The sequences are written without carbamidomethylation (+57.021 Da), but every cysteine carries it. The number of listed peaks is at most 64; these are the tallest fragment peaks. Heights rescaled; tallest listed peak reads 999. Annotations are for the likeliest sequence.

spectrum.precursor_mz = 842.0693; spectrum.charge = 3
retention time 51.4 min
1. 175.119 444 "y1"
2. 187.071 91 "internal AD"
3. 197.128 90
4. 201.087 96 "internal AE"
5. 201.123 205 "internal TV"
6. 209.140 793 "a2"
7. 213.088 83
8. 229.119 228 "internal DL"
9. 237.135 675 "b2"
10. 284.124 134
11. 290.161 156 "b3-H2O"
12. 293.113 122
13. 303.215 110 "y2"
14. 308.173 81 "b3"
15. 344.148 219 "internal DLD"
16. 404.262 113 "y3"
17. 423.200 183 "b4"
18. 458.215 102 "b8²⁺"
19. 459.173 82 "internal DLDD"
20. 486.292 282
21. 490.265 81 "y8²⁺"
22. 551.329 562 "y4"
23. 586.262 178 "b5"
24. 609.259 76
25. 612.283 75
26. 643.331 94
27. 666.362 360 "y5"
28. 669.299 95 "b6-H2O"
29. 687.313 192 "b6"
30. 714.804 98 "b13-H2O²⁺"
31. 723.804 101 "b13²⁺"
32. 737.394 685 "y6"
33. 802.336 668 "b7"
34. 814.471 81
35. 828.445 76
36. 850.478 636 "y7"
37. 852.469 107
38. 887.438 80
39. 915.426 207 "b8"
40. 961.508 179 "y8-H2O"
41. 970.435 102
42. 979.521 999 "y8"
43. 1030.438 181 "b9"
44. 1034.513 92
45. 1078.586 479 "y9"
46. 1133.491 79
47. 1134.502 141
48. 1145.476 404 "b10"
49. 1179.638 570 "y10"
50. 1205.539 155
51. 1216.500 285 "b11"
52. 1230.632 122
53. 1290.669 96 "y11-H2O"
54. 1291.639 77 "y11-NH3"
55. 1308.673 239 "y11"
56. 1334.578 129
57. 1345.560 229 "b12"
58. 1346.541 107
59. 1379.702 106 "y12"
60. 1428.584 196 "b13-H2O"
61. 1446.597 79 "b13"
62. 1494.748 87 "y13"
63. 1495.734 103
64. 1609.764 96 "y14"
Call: HVADYTDLDDAETVELADFTKR
Estimated confidence: high
Elemental formula: C109H166N28O41; Matched intensity: 83%; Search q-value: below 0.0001; Neutral mass: 2523.186 Da; Order not fixed by the main ion series: H1-V2

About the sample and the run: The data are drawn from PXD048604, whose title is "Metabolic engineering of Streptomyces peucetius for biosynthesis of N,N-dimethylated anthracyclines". Source organism: Streptomyces peucetius subsp. caesius. Proteins were digested with trypsin. Note that the data were acquired on Q Exactive HF with HCD fragmentation.